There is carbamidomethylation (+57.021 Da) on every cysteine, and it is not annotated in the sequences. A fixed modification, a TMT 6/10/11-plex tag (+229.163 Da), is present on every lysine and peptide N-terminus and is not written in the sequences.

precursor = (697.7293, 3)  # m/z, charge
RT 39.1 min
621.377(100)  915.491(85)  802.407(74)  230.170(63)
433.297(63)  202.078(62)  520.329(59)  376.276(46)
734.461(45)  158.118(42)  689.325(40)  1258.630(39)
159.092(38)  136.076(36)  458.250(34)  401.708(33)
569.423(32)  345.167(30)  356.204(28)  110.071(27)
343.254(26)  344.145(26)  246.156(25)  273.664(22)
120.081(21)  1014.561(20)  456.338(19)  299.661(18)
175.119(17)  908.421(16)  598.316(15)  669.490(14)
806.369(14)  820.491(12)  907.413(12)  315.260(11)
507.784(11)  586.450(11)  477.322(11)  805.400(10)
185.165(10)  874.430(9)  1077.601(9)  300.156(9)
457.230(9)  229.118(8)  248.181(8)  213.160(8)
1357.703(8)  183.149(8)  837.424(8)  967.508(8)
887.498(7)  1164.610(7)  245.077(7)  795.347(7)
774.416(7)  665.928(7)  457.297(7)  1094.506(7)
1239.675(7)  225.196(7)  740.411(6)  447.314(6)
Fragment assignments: y1 at 376.28; y2 at 433.30; y3 at 520.33; y4 at 621.38; y5 at 734.46; y8 at 1077.60; b4 at 689.33; b5 at 802.41; b6 at 915.49; b7 at 1014.56; b9 at 1258.63; b10 at 1357.70; a5 at 774.42; a6 at 887.50; internal-VED at 344.15; internal-LVED at 457.23; cleaved tag at 230.17
Best match: GQNCLLVEDVITSGK
Confidence: 0.90
Bond coverage: 10 of 14

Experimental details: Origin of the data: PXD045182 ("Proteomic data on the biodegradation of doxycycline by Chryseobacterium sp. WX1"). The sample comes from Chryseobacterium sp. P567. For digestion, trypsin was used. Acquired on Orbitrap Exploris 480 with HCD.